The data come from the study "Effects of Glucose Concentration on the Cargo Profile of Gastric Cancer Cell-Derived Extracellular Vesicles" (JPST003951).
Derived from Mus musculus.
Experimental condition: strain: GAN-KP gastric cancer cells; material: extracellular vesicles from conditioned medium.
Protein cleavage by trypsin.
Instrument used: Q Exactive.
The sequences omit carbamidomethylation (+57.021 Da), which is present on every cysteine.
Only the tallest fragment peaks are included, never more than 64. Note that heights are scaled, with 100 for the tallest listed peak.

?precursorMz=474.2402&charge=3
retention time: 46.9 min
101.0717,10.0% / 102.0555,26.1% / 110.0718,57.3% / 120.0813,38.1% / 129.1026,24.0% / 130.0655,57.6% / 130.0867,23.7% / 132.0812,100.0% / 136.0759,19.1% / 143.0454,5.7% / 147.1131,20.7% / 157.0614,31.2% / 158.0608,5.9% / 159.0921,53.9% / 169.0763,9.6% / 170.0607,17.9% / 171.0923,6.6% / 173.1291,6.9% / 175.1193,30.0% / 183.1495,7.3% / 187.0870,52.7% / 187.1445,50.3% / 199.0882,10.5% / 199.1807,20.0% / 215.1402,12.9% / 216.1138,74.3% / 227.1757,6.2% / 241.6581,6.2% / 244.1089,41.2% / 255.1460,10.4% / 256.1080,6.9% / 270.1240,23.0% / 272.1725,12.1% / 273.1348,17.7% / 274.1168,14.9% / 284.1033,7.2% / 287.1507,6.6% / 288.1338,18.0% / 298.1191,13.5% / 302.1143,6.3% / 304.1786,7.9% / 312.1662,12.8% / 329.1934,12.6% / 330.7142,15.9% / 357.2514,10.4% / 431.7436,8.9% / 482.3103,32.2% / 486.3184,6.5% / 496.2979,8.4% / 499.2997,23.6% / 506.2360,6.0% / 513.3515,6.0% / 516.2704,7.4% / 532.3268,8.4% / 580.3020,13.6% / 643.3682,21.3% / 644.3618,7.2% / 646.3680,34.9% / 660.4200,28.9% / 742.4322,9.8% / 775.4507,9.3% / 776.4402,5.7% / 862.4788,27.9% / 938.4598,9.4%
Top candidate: GWEWSDFRPLK
Match probability: 0.99
Elemental formula: C68H93N17O17
Theoretical neutral mass: 1419.6935 Da
Error: +3.7 ppm
Precursor neutral mass: 1419.699 Da
Ion assignments:
imm. E: 102.06
imm. F: 120.08
y1-H2O: 129.10
y1-NH3: 130.09
y1: 147.11
imm. W: 159.09
a2: 216.11
b2: 244.11
y5(2+): 330.71
y3: 357.25
y7(2+): 431.74
int SDFR: 506.24
y4: 513.35
y8-NH3(2+): 516.27
y9-H2O(2+): 580.30
y5: 660.42
y6: 775.45
y7: 862.48